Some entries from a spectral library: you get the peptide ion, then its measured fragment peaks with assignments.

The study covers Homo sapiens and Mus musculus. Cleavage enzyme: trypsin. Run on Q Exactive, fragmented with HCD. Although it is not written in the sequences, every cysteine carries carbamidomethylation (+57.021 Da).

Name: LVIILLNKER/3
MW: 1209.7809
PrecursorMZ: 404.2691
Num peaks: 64
84.045 1 immonium E-H2O
84.082 5 immonium K-NH3
86.097 100 immonium L/I
95.061 4
95.087 1
97.077 1
98.098 1
102.056 2 immonium E
107.061 1
110.072 3
111.056 2
116.071 1
120.081 8
125.072 2
129.103 4
133.066 7
136.077 2
147.113 2
156.102 2
157.101 4
157.134 2
158.118 2
169.061 3
171.138 8
175.120 9 y1+
185.166 40 a2+
197.056 3
199.181 30 int II-CO
213.160 12 b2+
227.176 19 int II
232.155 3
260.105 1
288.204 1
304.164 2 y2+
322.188 1
326.243 2 b3+
330.197 2 y5++
332.235 2
340.261 3 int IIL
351.182 1
351.238 1
368.198 1
368.270 4
369.219 2
369.258 1
375.276 6
386.202 3
386.244 8
386.740 12 y6++
387.168 3
387.232 6
387.276 2
395.724 1
432.258 3 y3+
443.279 7 y7++
499.821 5 y8++
518.771 4
529.276 1 y4-NH3+
546.300 14 y4+
623.277 2
659.385 20 y5+
755.437 3 y6-NH3+
772.470 34 y6+
885.556 10 y7+
Probability: 99%

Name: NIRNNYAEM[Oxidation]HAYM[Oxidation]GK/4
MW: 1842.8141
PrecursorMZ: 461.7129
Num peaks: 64
129.103 48 y1-H2O+
130.087 9 y1-NH3+
136.076 100 immonium Y
141.103 11
147.114 9 y1+
154.087 20
155.118 8
171.113 9
172.098 9
173.093 8 int AE-CO
175.120 18
183.114 6
186.125 6 y2-H2O+
197.129 7
200.140 22 a2+
201.087 5 int AE
201.125 17
204.135 10 y2+
209.090 7
226.119 6
348.659 8
351.172 8 y3+
361.670 14 y6++
374.199 5
403.187 15 y7-CH4SO++
417.260 6
426.707 8
435.183 11 y7++
450.235 10 y4-CH4SO+
458.703 22
467.707 7 y8-CH4SO++
471.232 5
490.704 16 y8-H2O++
492.248 6
497.229 6
498.288 7
499.709 8 y8++
503.229 29 y9-CH4SO++
514.233 15 y4+
518.237 10
520.257 7
521.272 16 y5-CH4SO+
534.269 9
535.226 30 y9++
536.236 6
553.287 13
553.583 6
559.261 12
577.267 7 y14+++
578.269 17
578.791 9
580.596 5
584.327 7 a5+
585.270 23 y5+
595.297 16 b5-NH3+
610.315 5
612.323 26 b5+
658.334 7 y6-CH4SO+
722.328 15 y6+
723.340 6
737.370 6
742.367 5
748.344 5
805.368 6 y7-CH4SO+
Probability: 99%

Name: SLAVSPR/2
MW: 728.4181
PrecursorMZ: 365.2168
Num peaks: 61
56.050 3
60.045 16 a1+
67.055 2
68.422 18
68.427 11
68.431 7
68.434 7
68.437 4
69.045 3
70.066 21 immonium P
71.061 4
72.045 4
72.081 21 immonium V
72.085 3
74.061 4
83.061 4
84.045 7
84.081 8
86.097 73 immonium L/I
87.056 4
95.061 11
97.076 2
98.060 8
107.060 5
110.071 8
111.056 9
112.086 2 immonium R-NH3
113.071 4
120.081 12
125.071 5
128.107 3
129.102 12
130.086 2
133.064 10
133.075 3
136.075 22
136.085 3
136.632 2
137.072 2
143.118 11
154.086 3
164.082 3
173.128 100 a2+
175.119 15 y1+
176.081 3
187.143 4
201.123 19 b2+
229.639 5 y4++
245.127 14
258.143 12 int AVS
272.173 3 y2+
291.152 3
317.124 3
342.176 11 y3-NH3+
347.159 5
359.204 20 y3+
448.231 3
458.267 18
504.285 9
515.327 4
529.308 47 y5+
Probability: 95%

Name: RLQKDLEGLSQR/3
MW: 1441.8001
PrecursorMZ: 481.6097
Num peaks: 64
101.072 13 immonium Q
102.056 18 immonium E
107.061 6
110.072 27
112.088 6 immonium R-NH3
120.081 18
129.103 52
130.087 11
136.076 45
143.118 10 int GL-CO
145.098 7
147.113 14
154.087 8
157.135 6
158.093 6 y1-NH3+
159.113 9
171.113 8 int GL
175.120 31 y1+
195.113 7
197.129 10
201.124 22 int LS
215.140 14 int LE-CO
216.098 11 int SQ
229.119 6 int DL
240.135 6
243.135 6 int LE
266.163 8
270.193 13 b2+
284.172 15
312.186 25 b5-H2O++
312.683 9
321.191 35 b5++
363.204 7
363.736 23
373.184 6 y3-NH3+
377.735 15 b6++
390.210 35 y3+
398.252 32 b3+
415.279 12
428.258 12
455.228 10
468.296 11
472.259 14
475.610 10 parent-H2O+++
475.939 10
503.297 13 y4+
513.315 9
526.348 16 b4+
560.317 100 y5+
565.313 7
582.339 18
593.303 6
624.357 6
632.360 6
641.376 36 b5+
671.350 12 y6-H2O+
689.360 52 y6+
695.424 7
733.319 6
750.344 26
752.410 9
802.444 18 y7+
810.450 7
917.472 8 y8+
Probability: 99%

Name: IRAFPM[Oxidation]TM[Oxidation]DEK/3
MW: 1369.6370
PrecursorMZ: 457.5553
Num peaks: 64
102.056 3 immonium E
120.081 11 immonium F
129.103 21 y1-H2O+
130.087 11 y1-NH3+
147.113 14 y1+
167.082 4
181.097 3
199.108 2
230.656 25
231.080 2 int M[Oxidation]T-H2O
240.135 6
244.653 3 b4++
245.097 3 int PM[Oxidation]
249.091 2 int M[Oxidation]T
253.166 8 b2-NH3+
258.146 33 y2-H2O+
263.070 3 int M[Oxidation]D
270.193 7 b2+
276.156 27 y2+
279.133 5
279.182 9
293.180 15 b5++
311.132 3 y5-H2O++
313.236 4 a3+
320.701 3
324.204 4 b3-NH3+
334.699 3
341.230 12 b3+
346.107 3 int TM[Oxidation]D-H2O
347.220 3
362.220 2
364.118 3 int TM[Oxidation]D
371.225 5
376.217 3
391.183 10 y3+
401.175 4
403.211 3
408.885 8
410.182 6 y7-CH4SO++
414.888 4
430.218 9
436.223 3 parent-CH4SO+++
442.181 5 y7++
460.304 29 a4+
471.271 2 b4-NH3+
474.220 8 y4-CH4SO+
475.250 10
484.256 5
488.299 100 b4+
507.249 9
516.254 3
526.198 3
538.219 13 y4+
544.208 4
575.268 12 y5-CH4SO+
602.378 5
608.207 2 int PM[Oxidation]TM[Oxidation]D
639.267 16 y5+
658.305 3
686.400 27
704.293 3
722.304 6 y6-CH4SO+
732.391 3 b6+
786.302 4 y6+
Probability: 99%

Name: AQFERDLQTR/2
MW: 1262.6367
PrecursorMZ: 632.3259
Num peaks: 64
89.072 14
95.061 8
101.072 7 immonium Q
102.056 10 immonium E
107.061 3
110.072 18
112.088 8 immonium R-NH3
120.081 10 immonium F
125.072 5
129.103 100
130.087 6
136.076 15
147.114 8
155.082 3
175.119 37 y1+
183.077 15 b2-NH3+
200.103 36 b2+
242.187 28
259.139 10 y2-NH3+
266.126 5
270.183 11
276.168 3 y2+
343.209 3
355.271 15
383.268 9
394.724 22 y6++
404.229 5 y3+
426.309 7
454.304 7
459.243 7 y7++
462.290 7
517.311 34 y4+
524.269 7 y8-NH3++
526.333 5
526.840 5
539.394 8
578.308 3
579.296 3
582.877 34
597.302 3
606.800 3
610.315 8
611.320 8
614.809 8
615.312 13 y5-NH3+
623.326 10 parent-H2O++
623.818 20 parent-NH3++
624.669 5
626.364 44
650.334 7
697.399 30
747.341 34 b6+
771.417 5 y6-NH3+
810.487 27
860.431 6 b7+
890.435 7
900.464 10 y7-NH3+
923.569 35
988.486 8 b8+
1004.517 3
1047.526 24 y8-NH3+
1061.539 6 a9+
1089.535 5 b9+
1107.540 3
Probability: 99%